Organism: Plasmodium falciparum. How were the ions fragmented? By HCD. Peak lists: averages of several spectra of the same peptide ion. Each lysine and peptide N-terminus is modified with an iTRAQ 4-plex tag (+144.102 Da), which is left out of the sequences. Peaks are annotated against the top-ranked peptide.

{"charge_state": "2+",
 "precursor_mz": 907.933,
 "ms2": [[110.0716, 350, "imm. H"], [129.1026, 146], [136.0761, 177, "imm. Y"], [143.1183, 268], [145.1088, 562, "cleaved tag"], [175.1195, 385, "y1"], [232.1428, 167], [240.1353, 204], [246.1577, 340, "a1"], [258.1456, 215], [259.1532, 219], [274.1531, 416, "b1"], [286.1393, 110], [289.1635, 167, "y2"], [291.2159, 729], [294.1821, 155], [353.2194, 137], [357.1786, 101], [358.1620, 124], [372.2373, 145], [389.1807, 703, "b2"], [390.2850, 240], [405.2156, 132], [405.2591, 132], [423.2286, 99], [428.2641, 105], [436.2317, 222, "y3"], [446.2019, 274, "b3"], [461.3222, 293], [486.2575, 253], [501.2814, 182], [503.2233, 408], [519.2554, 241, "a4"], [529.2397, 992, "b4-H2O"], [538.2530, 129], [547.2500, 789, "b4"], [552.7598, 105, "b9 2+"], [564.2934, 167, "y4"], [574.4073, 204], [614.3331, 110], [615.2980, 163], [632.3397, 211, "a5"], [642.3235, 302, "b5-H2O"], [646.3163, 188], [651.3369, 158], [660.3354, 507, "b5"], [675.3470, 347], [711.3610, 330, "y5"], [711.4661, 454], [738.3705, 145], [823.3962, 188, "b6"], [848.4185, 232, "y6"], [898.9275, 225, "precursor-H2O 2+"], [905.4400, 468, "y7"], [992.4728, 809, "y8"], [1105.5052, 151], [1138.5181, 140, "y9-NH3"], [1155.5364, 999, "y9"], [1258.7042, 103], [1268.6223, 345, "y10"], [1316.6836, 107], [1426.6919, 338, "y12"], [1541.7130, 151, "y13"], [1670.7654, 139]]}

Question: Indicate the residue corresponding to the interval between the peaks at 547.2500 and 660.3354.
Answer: That is a gap of 113.0854, so it matches leucine or isoleucine (L/I) (residue mass 113.0841).

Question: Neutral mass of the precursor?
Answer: It is 1813.851 Da, since (m/z − 1.00728) × 2 gives that value.

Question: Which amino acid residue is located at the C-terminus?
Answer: R, that is, arginine.

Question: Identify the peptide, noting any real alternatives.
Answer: EDGTIYSGHFQFNR - very strong, 99%

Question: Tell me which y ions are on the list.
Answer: y1, y2, y3, y4, y5, y6, y7, y8, y9, y10, y12 and y13.